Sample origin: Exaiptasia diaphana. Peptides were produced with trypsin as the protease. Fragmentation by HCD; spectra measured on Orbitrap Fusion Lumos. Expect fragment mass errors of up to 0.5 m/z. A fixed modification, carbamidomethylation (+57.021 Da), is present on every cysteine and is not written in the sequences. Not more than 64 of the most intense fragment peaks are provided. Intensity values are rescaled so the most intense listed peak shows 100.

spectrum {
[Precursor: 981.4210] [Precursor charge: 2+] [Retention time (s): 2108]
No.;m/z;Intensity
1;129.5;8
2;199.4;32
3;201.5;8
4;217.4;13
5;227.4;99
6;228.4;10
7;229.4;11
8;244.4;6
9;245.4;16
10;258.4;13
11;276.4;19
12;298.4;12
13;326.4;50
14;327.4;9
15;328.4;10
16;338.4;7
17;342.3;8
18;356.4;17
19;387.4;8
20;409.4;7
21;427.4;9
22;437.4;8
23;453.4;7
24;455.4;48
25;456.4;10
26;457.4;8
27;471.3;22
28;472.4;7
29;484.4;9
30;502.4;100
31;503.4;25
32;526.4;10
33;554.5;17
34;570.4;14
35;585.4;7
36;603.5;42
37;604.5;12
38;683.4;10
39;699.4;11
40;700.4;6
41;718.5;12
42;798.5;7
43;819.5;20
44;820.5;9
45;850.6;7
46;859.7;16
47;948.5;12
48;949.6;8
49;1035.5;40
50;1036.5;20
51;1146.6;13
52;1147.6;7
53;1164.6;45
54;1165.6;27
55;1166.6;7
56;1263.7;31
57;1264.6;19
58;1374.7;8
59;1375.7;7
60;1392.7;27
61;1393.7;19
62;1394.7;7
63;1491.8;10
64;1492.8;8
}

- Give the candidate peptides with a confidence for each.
  DEPEVEVESETDTPEEK (almost certain)

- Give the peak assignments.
  276.4 y2, 502.4 y4, 603.5 y5, 718.5 y6, 819.5 y7, 948.5 y8, 1035.5 y9, 1164.6 y10, 1263.7 y11, 1392.7 y12, 1491.8 y13, 859.7 y15^2, 245.4 b2, 342.3 b3, 471.3 b4, 570.4 b5, 699.4 b6, 798.5 b7, 387.4 y3-H2O, 484.4 y4-H2O, 585.4 y5-H2O, 1146.6 y10-H2O, 1374.7 y12-H2O, 850.6 y15-H2O^2, 453.4 b4-H2O, 472.4 b4 iso1, 503.4 y4 iso1, 604.5 y5 iso1, 820.5 y7 iso1, 949.6 y8 iso1, 1036.5 y9 iso1, 1165.6 y10 iso1, 1264.6 y11 iso1, 1393.7 y12 iso1, 1492.8 y13 iso1

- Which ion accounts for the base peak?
  m/z: 502.4 | Ion: y4 | Description: the last 4 residues (PEEK), charge 1+

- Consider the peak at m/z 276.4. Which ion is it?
  That peak, m/z 276.4, is y2: the last 2 residues (EK), charge 1+.

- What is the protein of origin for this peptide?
  Calnexin (A0A913YSJ0), residues 39 to 55.

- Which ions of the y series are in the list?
  y2, y4, y5, y6, y7, y8, y9, y10, y11, y12, y13 and y15.